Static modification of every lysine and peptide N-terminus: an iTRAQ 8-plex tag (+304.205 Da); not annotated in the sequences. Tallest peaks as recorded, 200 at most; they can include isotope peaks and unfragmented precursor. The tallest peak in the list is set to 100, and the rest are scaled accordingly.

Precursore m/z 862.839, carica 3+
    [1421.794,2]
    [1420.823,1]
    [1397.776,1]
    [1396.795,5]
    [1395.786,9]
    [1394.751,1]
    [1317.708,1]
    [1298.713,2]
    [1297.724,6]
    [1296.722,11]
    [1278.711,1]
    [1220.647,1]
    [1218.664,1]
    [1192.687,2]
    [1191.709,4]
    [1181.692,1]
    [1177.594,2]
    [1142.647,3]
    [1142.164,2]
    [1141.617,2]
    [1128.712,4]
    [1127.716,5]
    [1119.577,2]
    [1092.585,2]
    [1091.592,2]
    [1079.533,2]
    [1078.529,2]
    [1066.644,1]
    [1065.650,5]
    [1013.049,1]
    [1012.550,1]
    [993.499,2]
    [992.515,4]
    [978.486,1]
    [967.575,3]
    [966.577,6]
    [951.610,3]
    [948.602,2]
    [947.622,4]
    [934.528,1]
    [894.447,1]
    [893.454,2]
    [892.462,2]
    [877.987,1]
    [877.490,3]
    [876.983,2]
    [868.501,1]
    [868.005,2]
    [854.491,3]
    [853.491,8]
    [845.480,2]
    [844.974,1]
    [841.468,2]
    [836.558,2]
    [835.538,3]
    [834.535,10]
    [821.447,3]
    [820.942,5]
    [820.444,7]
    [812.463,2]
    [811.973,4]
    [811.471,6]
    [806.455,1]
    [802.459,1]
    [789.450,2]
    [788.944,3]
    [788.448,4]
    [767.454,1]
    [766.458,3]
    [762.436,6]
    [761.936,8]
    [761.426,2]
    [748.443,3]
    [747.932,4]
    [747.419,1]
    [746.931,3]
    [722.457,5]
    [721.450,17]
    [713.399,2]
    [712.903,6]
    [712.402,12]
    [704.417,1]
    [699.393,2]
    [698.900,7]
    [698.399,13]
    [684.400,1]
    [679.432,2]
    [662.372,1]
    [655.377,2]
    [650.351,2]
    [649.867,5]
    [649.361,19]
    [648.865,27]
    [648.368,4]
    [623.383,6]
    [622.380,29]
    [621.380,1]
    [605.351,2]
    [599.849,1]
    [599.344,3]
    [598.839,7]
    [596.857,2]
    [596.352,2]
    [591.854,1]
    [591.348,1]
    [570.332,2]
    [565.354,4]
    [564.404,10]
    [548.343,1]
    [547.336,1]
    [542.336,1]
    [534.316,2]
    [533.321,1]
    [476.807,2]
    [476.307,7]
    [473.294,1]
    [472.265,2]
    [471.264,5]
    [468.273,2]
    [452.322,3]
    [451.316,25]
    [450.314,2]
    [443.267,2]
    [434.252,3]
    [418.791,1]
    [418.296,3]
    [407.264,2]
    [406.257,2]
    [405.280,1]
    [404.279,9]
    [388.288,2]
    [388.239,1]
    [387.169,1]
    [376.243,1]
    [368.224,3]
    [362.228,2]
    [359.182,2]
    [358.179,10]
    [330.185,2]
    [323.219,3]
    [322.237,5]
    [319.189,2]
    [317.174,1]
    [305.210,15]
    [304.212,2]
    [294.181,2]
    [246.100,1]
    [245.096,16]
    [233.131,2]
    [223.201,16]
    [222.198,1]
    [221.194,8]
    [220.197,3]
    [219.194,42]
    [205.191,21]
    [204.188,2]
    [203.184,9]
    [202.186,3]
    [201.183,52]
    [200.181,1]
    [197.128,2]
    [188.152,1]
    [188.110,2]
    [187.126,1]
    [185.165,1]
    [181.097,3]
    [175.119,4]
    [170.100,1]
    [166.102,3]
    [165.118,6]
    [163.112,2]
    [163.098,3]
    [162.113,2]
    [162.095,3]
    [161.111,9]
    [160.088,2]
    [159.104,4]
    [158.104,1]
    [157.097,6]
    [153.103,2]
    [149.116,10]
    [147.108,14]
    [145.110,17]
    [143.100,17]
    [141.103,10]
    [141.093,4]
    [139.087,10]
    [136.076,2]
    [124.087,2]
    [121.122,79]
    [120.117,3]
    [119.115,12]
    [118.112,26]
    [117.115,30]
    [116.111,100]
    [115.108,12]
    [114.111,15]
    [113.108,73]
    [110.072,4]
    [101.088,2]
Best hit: VKDTEDVPM[Oxidation]ILVGNK
ID confidence: 99%
Mods: oxidation on M9
Monoisotopic mass: 2585.4867 Da
Bond coverage: 13 of 14
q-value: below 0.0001
Ions assigned: reporter ion = 113.108, reporter ion = 114.111, reporter ion = 115.108, reporter ion = 116.111, reporter ion = 117.115, reporter ion = 118.112, reporter ion = 119.115, reporter ion = 120.117, reporter ion = 121.122, tag ion = 305.210, int PM[Oxidation]I = 358.179, int PM[Oxidation]I isotope = 359.182, b(1) = 404.279, b(1) isotope = 405.280, b(2)++ = 418.791, y(1) = 451.316, y(1) isotope = 452.322, int PM[Oxidation]IL = 471.264, int PM[Oxidation]IL isotope = 472.265, b(3)++ = 476.307, b(3)++ isotope = 476.807, y(2)-NH3 = 548.343, y(2) = 565.354, int PM[Oxidation]ILV = 570.332, b(5)++ = 591.348, b(5)++ isotope = 591.854, y(8)++ = 596.352, y(8)++ isotope = 596.857, y(3)-NH3 = 605.351, y(3) = 622.380, y(3) isotope = 623.383, b(6)++ = 648.865, b(6)++ isotope = 649.361, b(6)++ 2nd isotope = 649.867, b(7)++ = 698.399, b(7)++ isotope = 698.900, y(4)-NH3 = 704.417, y(4) = 721.450, y(4) isotope = 722.457, b(8)++ = 746.931, b(9)++ = 820.444, b(9)++ isotope = 820.942, b(9)++ 2nd isotope = 821.447, y(5) = 834.535, y(5) isotope = 835.538, b(10)++ = 876.983, b(10)++ isotope = 877.490, b(10)++ 2nd isotope = 877.987, y(6) = 947.622, b(3) = 951.610, b(5) = 1181.692, y(8) = 1191.709, b(6)-H2O = 1278.711, b(6) = 1296.722, b(6) isotope = 1297.724, b(7) = 1395.786, b(7) isotope = 1396.795
Likely co-fragmented peptide: TQDKDLNVVLSSDIK, charge 3, m/z 863.17; its peaks: b(2) = 534.316, y(2) = 564.404, y(3) = 679.432, y(4) = 766.458, y(5) = 853.491, y(6) = 966.577, y(7) = 1065.650

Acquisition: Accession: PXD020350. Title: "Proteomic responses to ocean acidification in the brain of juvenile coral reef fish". Origin (species): Acanthochromis polyacanthus. The sample: material: whole brain; time: juvenile, 5 weeks old; extract: protein, tryptic peptides, SCX fractionated; mixed channels: control and elevated CO2 (short-term, long-term, inter-generational) for sensitive and tolerant parental phenotypes. Proteolysis: trypsin. Instrument | Q Exactive HF.